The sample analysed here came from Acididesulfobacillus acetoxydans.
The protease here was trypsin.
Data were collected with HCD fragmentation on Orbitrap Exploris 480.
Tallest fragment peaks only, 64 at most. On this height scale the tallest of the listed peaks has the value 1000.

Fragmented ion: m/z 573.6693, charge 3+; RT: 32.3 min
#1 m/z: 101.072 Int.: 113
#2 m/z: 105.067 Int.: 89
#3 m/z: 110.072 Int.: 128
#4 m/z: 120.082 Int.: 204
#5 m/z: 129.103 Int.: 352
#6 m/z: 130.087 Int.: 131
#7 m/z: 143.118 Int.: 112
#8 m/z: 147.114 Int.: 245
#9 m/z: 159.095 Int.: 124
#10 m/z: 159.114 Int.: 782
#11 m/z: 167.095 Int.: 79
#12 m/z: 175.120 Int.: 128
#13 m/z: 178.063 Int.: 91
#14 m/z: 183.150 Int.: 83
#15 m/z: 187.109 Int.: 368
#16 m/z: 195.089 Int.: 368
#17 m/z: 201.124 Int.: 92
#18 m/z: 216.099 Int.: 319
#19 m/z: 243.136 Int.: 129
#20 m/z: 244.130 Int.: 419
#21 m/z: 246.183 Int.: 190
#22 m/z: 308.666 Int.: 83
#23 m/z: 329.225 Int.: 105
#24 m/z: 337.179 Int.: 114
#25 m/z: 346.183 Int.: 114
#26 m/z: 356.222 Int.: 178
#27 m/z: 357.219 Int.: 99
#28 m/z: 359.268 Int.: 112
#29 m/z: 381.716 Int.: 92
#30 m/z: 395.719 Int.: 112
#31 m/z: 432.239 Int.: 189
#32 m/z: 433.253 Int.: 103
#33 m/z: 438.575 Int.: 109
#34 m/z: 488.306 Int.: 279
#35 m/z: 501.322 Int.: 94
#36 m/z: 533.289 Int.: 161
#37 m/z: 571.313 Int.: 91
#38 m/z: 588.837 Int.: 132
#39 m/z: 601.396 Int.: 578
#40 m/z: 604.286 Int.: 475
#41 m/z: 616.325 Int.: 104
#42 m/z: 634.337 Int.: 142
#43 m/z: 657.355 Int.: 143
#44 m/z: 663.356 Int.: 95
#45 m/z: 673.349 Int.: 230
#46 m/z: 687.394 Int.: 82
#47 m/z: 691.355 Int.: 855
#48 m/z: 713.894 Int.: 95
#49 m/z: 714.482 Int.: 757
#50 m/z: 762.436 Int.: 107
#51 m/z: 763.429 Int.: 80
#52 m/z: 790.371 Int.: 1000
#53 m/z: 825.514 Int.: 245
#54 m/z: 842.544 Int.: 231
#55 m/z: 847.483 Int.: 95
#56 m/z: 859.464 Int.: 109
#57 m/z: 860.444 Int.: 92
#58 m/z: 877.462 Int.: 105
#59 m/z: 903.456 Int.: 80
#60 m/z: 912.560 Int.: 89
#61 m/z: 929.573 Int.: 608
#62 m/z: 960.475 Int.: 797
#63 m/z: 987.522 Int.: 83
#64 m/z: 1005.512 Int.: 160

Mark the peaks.
y1	147.114
y2	246.183
y3	359.268
y4	488.306
y5	601.396
y6	714.482
y7	842.544
y8	929.573
b2	195.089
b6	533.289
b7	634.337
b8	691.355
b8++	346.183
b9++	395.719
b10	877.462
b11	1005.512
y1-H2O	129.103
y1-NH3	130.087
y7-NH3	825.514
b7-H2O	616.325
b7-H2O++	308.666
b8-H2O	673.349
b8-H2O++	337.179
a2	167.095
int(SQ)	216.099
int(IE)	243.136
int(IIE)	356.222
immonium Q	101.072
immonium H	110.072

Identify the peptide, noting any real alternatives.
  GHPLGATGVSQIIELVK - 0.99
Probably mixed in: SVGLWGDAWR [z=2] - y1 175.120, b2 187.109, b3 244.130, b4 357.219, y3 432.239, y5 604.286, y6 790.371, y7 903.456, y8 960.475